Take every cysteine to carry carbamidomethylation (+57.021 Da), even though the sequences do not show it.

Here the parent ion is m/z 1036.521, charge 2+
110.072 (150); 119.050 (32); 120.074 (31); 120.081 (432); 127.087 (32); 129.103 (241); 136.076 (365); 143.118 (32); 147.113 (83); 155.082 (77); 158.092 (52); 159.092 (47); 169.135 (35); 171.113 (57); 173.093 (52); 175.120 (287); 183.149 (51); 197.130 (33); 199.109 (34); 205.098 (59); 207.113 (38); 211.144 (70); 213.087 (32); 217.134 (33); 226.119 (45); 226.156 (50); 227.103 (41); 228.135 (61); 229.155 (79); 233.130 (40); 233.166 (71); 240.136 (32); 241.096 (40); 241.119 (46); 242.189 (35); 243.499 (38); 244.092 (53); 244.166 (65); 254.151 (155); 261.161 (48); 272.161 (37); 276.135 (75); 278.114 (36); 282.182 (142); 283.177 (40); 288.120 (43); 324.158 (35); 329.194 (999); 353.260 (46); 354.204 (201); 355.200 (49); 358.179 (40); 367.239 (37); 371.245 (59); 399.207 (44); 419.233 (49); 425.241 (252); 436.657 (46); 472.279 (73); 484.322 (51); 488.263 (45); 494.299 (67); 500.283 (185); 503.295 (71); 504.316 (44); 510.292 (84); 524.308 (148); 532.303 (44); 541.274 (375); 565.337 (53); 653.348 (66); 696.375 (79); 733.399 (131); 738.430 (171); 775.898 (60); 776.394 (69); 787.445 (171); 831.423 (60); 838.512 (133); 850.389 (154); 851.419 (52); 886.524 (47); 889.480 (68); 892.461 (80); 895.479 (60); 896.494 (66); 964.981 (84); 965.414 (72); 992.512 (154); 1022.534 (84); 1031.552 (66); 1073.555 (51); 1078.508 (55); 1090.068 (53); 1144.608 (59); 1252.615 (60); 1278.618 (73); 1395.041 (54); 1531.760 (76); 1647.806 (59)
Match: (+42.01)-TPLAVELEVLDGHDPDPGR
Chance of being right: 0.99
Chemical formula: C90H142N24O32
Matched intensity: 37%
Bonds covered: 13 of 18
Residues whose order the peaks leave open: L7-E8, G12-D14, P15-D16, P17-G18
Labelled peaks:
110.072 → imm. H
158.092 → y1-NH3
175.120 → y1
241.119 → b2
282.182 → int(PLA)
329.194 → y3
354.204 → b3
425.241 → b4
510.292 → int(PLAVE)
524.308 → b5
541.274 → y5
653.348 → b6
850.389 → y8
851.419 → y16-NH3++
895.479 → b8
964.981 → y18++
965.414 → y9
1078.508 → y10
1531.760 → b14
1647.806 → y15

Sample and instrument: Sample from Homo sapiens. The sample was digested using trypsin. Fragmentation method: HCD.